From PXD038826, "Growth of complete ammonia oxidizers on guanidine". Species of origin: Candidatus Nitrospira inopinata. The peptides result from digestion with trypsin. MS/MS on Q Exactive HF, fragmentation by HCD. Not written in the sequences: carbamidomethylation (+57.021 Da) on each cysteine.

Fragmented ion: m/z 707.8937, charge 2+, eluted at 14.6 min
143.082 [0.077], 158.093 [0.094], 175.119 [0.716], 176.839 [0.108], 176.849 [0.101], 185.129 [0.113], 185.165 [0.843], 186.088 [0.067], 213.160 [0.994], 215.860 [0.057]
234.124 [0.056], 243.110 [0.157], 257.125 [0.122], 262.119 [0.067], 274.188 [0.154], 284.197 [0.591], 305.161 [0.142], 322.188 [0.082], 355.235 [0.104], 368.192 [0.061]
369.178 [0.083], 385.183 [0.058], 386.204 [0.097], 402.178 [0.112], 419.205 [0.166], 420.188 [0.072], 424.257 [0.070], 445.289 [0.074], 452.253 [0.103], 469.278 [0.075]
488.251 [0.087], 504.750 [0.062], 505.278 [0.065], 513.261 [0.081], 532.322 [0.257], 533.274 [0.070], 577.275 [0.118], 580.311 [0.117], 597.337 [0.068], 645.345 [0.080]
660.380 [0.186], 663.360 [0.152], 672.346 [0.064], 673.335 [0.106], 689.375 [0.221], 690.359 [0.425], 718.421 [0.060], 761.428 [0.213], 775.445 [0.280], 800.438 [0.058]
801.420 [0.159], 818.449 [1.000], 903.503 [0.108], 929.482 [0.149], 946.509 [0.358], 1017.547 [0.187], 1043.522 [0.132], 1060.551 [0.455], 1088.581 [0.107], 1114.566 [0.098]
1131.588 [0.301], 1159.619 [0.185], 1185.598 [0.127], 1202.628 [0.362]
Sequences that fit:
1. VLAANQGTQSK(+43.01)VR (probable, 90%)
Calculated monoisotopic mass: 1413.7688 Da
Intensity explained: 70%
Bond coverage: 11 of 12
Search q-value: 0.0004
Species: Candidatus Nitrospira
Peak labels:
143.082 [0.077] = internal-AA, 158.093 [0.094] = y1-NH3, 175.119 [0.716] = y1, 176.839 [0.108] = none, 176.849 [0.101] = none, 185.129 [0.113] = internal-LA, 185.165 [0.843] = a2, 186.088 [0.067] = internal-AN, 213.160 [0.994] = b2, 215.860 [0.057] = none
234.124 [0.056] = none, 243.110 [0.157] = internal-NQ, 257.125 [0.122] = internal-AAN, 262.119 [0.067] = none, 274.188 [0.154] = y2, 284.197 [0.591] = b3, 305.161 [0.142] = none, 322.188 [0.082] = none, 355.235 [0.104] = b4, 368.192 [0.061] = none
369.178 [0.083] = none, 385.183 [0.058] = internal-AANQ, 386.204 [0.097] = none, 402.178 [0.112] = none, 419.205 [0.166] = none, 420.188 [0.072] = none, 424.257 [0.070] = none, 445.289 [0.074] = y3, 452.253 [0.103] = b5-NH3, 469.278 [0.075] = b5
488.251 [0.087] = internal-TQSK(+43.01), 504.750 [0.062] = none, 505.278 [0.065] = none, 513.261 [0.081] = none, 532.322 [0.257] = y4, 533.274 [0.070] = none, 577.275 [0.118] = none, 580.311 [0.117] = b6-NH3, 597.337 [0.068] = b6, 645.345 [0.080] = none
660.380 [0.186] = y5, 663.360 [0.152] = none, 672.346 [0.064] = none, 673.335 [0.106] = none, 689.375 [0.221] = none, 690.359 [0.425] = none, 718.421 [0.060] = none, 761.428 [0.213] = y6, 775.445 [0.280] = none, 800.438 [0.058] = y7-H2O
801.420 [0.159] = y7-NH3, 818.449 [1.000] = y7, 903.503 [0.108] = none, 929.482 [0.149] = y8-NH3, 946.509 [0.358] = y8, 1017.547 [0.187] = none, 1043.522 [0.132] = y9-NH3, 1060.551 [0.455] = y9, 1088.581 [0.107] = none, 1114.566 [0.098] = y10-NH3
1131.588 [0.301] = y10, 1159.619 [0.185] = none, 1185.598 [0.127] = y11-NH3, 1202.628 [0.362] = y11